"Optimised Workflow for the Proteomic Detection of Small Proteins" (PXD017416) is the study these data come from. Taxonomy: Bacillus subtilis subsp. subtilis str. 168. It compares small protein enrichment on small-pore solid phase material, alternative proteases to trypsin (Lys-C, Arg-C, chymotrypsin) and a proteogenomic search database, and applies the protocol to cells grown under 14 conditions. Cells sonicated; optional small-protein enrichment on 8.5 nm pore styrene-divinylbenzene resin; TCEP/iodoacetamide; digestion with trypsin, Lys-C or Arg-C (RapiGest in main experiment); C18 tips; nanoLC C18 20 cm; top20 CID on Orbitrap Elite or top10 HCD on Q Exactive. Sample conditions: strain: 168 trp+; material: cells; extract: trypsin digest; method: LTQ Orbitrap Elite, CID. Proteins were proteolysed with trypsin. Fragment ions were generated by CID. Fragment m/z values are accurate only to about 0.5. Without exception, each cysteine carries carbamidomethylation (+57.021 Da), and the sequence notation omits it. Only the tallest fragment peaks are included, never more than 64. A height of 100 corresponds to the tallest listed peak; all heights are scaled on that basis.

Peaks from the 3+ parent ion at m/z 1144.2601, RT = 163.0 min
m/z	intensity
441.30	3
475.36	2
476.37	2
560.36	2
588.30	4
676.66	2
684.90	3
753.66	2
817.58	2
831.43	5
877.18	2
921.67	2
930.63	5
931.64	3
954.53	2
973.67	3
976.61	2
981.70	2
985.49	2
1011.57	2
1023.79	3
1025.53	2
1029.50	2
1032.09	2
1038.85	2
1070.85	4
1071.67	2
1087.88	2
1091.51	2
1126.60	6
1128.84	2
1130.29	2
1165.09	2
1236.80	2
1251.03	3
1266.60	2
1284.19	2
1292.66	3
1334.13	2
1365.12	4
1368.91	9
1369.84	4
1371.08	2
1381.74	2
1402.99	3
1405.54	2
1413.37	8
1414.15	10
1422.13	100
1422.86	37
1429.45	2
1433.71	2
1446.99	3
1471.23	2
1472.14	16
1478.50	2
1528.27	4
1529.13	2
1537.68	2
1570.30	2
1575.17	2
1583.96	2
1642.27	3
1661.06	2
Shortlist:
  FDILVPITEFDRDVWN(+0.98)TPNNIVNQLSELK | 0.45
  FDILVPITEFDRDVWNTPNN(+0.98)IVNQLSELK | 0.15
  FDILVPITEFDRDVWNTPN(+0.98)NIVNQLSELK | 0.15
  other | 0.25
Neutral mass: 3429.758 Da
Fragment matches for the first candidate: 588.30 -> b5, 684.90 -> y12²⁺, 831.43 -> y7, 930.63 -> y8, 931.64 -> y8 iso1, 1032.09 -> b17²⁺, 1251.03 -> b21²⁺, 1266.60 -> y21²⁺, 1368.91 -> y12, 1369.84 -> y12 iso1, 1414.15 -> y24-NH3²⁺, 1422.13 -> y24²⁺ or b24²⁺, 1446.99 -> b12, 1472.14 -> y25²⁺, 1528.27 -> y26²⁺, 1661.06 -> b14